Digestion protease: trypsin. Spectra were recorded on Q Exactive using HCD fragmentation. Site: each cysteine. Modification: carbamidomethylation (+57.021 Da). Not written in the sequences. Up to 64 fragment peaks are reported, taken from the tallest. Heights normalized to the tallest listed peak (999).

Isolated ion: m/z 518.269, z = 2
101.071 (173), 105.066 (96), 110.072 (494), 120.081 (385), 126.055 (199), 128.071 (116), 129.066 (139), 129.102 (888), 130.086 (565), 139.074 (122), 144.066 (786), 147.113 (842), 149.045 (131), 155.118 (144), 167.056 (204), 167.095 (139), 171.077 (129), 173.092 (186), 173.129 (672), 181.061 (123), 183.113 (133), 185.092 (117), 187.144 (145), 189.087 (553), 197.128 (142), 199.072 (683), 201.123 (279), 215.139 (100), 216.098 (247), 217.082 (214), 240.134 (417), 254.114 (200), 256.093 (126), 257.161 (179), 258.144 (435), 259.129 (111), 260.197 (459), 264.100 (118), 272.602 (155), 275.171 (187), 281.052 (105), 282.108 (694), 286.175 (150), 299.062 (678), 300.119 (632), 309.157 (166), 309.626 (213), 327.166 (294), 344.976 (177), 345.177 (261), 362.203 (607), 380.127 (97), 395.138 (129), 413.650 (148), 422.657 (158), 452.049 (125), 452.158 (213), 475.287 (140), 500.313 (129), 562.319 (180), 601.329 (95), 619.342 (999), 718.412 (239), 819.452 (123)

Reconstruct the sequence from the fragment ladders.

For precursor m/z 518.269 and charge 2+: neutral mass 1034.523 Da.

With water plus a proton (19.018) as the starting point, the y ladder from the C-terminus reads:
y1 147.113: +128.095 = K
y2 275.171: +128.058 = Q
y3 362.203: +87.032 = S
y4 475.287: +113.084 = L/I
y5 562.319: +87.032 = S
y6 619.342: +57.023 = G
y7 718.412: +99.070 = V
y8 819.452: +101.040 = T
Difference between MH+ and the last y ion: 216.08 = possibly D + T, or E + S

So far the sequence reads <gap 216.08>TVGSLSQK, with masses in place of the unread parts. Each L may be isoleucine.

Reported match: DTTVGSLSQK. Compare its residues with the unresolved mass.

- DT: calculated 216.075, observed 216.08
The whole peptide comes to 1034.524 Da, against 1034.523 measured.

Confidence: 99%
Annotation: 619.342 [y6] | 129.102 [y1-18] | 147.113 [y1] | 199.072 [b2-18] | 300.119 [b3-18] | 362.203 [y3] | 130.086 [y1-17] | 189.087 [a2] | 258.144 [y2-17] | 345.177 [y3-17] | 718.412 [y7] | 217.082 [b2] | 275.171 [y2] | 562.319 [y5] | 257.161 [y2-18] | 101.071 [imm(Q)] | 475.287 [y4] | 819.452 [y8] | 601.329 [y6-18]